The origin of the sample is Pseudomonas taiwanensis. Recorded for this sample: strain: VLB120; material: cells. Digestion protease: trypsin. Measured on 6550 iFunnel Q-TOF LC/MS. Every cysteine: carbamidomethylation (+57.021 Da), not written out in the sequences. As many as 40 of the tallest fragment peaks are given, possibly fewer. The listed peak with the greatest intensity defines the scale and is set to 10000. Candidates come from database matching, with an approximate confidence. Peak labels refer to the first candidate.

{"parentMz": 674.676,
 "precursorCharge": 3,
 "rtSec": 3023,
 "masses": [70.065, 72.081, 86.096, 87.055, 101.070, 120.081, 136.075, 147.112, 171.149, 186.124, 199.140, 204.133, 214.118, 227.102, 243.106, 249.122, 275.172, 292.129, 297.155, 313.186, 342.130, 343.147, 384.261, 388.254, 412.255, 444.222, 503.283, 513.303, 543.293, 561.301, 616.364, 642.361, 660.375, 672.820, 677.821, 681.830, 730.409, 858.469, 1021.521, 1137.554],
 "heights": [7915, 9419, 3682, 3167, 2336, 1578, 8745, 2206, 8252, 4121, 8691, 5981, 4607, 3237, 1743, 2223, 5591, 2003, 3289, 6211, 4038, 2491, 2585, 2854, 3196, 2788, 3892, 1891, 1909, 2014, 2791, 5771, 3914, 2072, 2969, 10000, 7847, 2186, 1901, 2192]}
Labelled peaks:
681.830: y12^2
72.081: imm. V
136.075: imm. Y
171.149: a2
70.065: imm. P
730.409: y7
313.186: b3
204.133: y2
642.361: b6-H2O
275.172: y3
214.118: internal VN
186.124: y2-H2O
342.130: internal PED
660.375: b6
503.283: y5
86.096: imm. L/I
227.102: internal PE
412.255: b4
87.055: imm. N
388.254: y4
616.364: y6
384.261: a4
101.070: imm. Q
249.122: internal TF
147.112: y1
858.469: y8
672.820: y12-H2O^2
292.129: internal YQ
1021.521: y9
513.303: b5
120.081: imm. F
Peptide: VVNVTFPEDYQNLDLAGK - confident
PTMs: none | Calculated monoisotopic mass: 2021.0106 Da | Intensity explained: 83% | Cleavages seen: 13 of 17 | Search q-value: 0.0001 | From protein: Trigger factor (tig, A0A7L9GAA9) | Precursor neutral mass: 2021.006 Da